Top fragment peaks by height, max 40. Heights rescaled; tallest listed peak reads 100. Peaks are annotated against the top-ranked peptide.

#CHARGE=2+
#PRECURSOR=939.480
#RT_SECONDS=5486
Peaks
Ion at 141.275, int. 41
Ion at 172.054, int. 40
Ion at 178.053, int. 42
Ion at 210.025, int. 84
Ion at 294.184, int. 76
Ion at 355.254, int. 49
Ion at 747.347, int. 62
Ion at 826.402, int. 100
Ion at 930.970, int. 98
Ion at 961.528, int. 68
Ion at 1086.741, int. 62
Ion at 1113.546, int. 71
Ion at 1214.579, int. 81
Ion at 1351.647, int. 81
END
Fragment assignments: 294.184 -> y2 +FK, 826.402 -> y7, 1113.546 -> y10 +STV, 1214.579 -> y11 +T, 1351.647 -> y12 +H, 930.970 -> precursor-NH3++
Call: IIGSGVHTSTVMNGMVFK
Assignment confidence: high, 90%
Alternative assignments: n/a
Modifications: none
Chemical formula: C82H136N22O24S2
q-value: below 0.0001
Neutral mass: 1876.945 Da
Order not fixed by the main ion series: I1-V6, S9-V11, M12-V16, F17-K18

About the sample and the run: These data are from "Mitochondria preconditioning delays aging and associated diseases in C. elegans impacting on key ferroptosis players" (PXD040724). This sample is of Caenorhabditis elegans origin. Conditions of this sample: material: whole worms; extract: tryptic digest of worm lysate. The digestion used trypsin. Run on Q Exactive.